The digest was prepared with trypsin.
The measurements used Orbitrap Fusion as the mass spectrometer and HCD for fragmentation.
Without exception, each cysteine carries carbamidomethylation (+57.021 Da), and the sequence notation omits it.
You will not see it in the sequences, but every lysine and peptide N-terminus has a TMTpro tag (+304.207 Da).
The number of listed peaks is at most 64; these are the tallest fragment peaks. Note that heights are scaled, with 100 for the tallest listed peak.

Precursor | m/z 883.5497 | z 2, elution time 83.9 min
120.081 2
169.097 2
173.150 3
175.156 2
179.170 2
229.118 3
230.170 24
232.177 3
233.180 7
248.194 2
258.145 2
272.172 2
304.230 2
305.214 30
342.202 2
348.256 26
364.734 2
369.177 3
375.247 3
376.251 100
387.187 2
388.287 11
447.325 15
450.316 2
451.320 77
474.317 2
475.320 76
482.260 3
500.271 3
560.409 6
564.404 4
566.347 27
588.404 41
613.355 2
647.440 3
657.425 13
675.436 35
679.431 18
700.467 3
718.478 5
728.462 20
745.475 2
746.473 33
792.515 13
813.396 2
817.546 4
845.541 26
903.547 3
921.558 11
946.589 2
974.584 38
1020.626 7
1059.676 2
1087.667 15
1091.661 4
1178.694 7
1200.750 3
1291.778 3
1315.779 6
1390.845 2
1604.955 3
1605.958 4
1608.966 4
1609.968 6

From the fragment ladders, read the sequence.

The 2+ precursor at m/z 883.5497 corresponds to a neutral mass of 1765.085 Da.

y ladder, read from the C-terminal end, beginning with water plus a proton (19.018):
y1 451.320: +432.302 = K(+304.21)
y2 566.347: +115.027 = D
y3 679.431: +113.084 = L/I
y4 792.515: +113.084 = L/I
y5 921.558: +129.043 = E
y6 1020.626: +99.068 = V
y7 1091.661: +71.035 = A
y8 1178.694: +87.033 = S
y9 1291.778: +113.084 = L/I
y10 1390.845: +99.067 = V
From: last y ion; to: whole peptide (MH+); difference: 375.25 = A with the terminal +304.21

Stepping through the b ions from the N-terminus, beginning from a proton (1.007):
b1 376.251: +375.244 = A with the terminal +304.21
b2 475.320: +99.069 = V
b3 588.404: +113.084 = L/I
b4 675.436: +87.032 = S
b5 746.473: +71.037 = A
b6 845.541: +99.068 = V
b7 974.584: +129.043 = E
b8 1087.667: +113.083 = L/I
b9 1200.750: +113.083 = L/I
b10 1315.779: +115.029 = D
MH+ - H2O - last b ion: 432.30 = K(+304.21)

matched_peptide = AVLSAVELLDK; calculated_mass = 1765.085 Da. The steps do not tell L from I, so the letters chosen there are not shown by the ladders.

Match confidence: very high, 99%
Identified fragments: y1 451.320, y2 566.347, y3 679.431, y4 792.515, y5 921.558, y6 1020.626, y7 1091.661, y8 1178.694, y9 1291.778, y10 1390.845, b1 376.251, b2 475.320, b3 588.404, b4 675.436, b5 746.473, b6 845.541, b7 974.584, b8 1087.667, b9 1200.750, b10 1315.779, y5-H2O 903.547, b4-H2O 657.425, b5-H2O 728.462, a1 348.256, a2 447.325, a3 560.409, a4 647.440, a5 718.478, a6 817.546, a7 946.589, a8 1059.676, VE internal 229.118, SAV internal 258.145, VEL internal 342.202, SAVE internal 387.187, tag ion 305.214